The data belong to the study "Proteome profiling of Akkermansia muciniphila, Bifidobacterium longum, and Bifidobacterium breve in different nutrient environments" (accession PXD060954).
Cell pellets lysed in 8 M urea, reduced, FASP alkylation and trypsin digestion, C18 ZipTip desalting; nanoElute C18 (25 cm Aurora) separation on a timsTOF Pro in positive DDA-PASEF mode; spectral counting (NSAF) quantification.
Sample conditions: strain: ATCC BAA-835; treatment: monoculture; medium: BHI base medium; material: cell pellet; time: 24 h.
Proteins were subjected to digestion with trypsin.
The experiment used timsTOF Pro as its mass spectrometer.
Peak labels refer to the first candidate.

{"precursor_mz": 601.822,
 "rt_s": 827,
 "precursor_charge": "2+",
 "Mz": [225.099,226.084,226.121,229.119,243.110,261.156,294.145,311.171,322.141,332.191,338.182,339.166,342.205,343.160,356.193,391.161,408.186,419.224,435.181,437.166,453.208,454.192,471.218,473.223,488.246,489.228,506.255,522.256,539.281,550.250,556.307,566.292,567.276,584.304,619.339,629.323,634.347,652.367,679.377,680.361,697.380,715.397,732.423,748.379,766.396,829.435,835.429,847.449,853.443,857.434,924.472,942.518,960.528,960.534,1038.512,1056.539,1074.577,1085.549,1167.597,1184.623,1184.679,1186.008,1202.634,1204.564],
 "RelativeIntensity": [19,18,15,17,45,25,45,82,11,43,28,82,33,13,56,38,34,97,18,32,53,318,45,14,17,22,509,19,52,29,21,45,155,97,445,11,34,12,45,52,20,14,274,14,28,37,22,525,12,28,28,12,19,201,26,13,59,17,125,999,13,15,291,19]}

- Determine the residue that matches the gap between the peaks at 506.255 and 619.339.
  Delta = 113.084; match: leucine or isoleucine (L/I) (residue mass 113.084).

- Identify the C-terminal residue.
  Lysine (K).

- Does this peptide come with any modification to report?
  Negative.

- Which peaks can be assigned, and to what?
  b2-H2O (225.099); b2-NH3 (226.084); internal ID (229.119); b2 (243.110); y2 (261.156); y3 (332.191); b3-H2O (338.182); b3-NH3 (339.166); internal NID (343.160); b3 (356.193); y4 (419.224); b4-H2O (453.208); b4-NH3 (454.192); b4 (471.218); y5-H2O (488.246); y5-NH3 (489.228); y5 (506.255); a5 (556.307); b5-H2O (566.292); b5-NH3 (567.276); b5 (584.304); y6 (619.339); b6-H2O (679.377); b6-NH3 (680.361); b6 (697.380); y7-NH3 (715.397); y7 (732.423); y8-H2O (829.435); y8 (847.449); b8-H2O (853.443); b9-H2O (924.472); y9-H2O (942.518); y9 (960.534); b10-H2O (1038.512); y10 (1074.577); p (1202.634)

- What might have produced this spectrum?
  QNIDLISSANK
Match confidence: almost certain

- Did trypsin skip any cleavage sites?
  No site was missed.